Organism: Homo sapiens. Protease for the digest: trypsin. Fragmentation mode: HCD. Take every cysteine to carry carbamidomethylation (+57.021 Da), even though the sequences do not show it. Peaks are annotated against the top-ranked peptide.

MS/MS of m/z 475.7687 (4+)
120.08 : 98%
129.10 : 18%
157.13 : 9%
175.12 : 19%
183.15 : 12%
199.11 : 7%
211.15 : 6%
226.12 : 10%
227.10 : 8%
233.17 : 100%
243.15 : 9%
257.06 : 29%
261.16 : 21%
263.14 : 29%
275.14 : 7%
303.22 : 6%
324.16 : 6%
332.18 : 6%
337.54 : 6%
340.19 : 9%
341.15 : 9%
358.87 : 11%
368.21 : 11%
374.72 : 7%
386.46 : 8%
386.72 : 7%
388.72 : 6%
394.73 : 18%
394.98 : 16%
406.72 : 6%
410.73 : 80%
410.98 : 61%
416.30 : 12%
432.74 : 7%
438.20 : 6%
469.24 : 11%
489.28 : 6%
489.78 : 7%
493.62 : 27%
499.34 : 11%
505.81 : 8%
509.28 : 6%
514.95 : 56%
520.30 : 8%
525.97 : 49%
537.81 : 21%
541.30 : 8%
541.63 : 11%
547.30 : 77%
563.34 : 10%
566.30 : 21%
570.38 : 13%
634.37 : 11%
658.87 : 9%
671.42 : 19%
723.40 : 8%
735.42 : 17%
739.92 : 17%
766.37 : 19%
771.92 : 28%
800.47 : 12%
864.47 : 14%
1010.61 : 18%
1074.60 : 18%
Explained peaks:
175.12 → y1
303.22 → y2
416.30 → y3
563.34 → y4
634.37 → y5
735.42 → y6
368.21 → y6(2+)
864.47 → y7
432.74 → y7(2+)
489.28 → y8(2+)
1074.60 → y9
537.81 → y9(2+)
358.87 → y9(3+)
658.87 → y11(2+)
723.40 → y12(2+)
771.92 → y13(2+)
514.95 → y13(3+)
386.46 → y13(4+)
547.30 → y14(3+)
410.73 → y14(4+)
261.16 → b2
499.34 → y4-64
570.38 → y5-64
671.42 → y6-64
800.47 → y7-64
1010.61 → y9-64
505.81 → y9-64(2+)
739.92 → y13-64(2+)
243.15 → b2-18
566.30 → b5-18
233.17 → a2
183.15 → int(LP-28)
199.11 → int(PE-28)
211.15 → int(LP)
227.10 → int(PE)
324.16 → int(PPE)
341.15 → int(PEN)
438.20 → int(PPEN)
469.24 → int(PENK)
120.08 → immonium F
386.72 → y13(4+) 13C
410.98 → y14(4+) 13C
489.78 → y8(2+) 13C
Best hit: FLPPENKPLETAM(ox)LKR, 99%
From protein: Breast cancer anti-estrogen resistance protein 3 (BCAR3, O75815) | Taxon: Homo sapiens | Order not shown by the fragments: F1-L2, N6-K7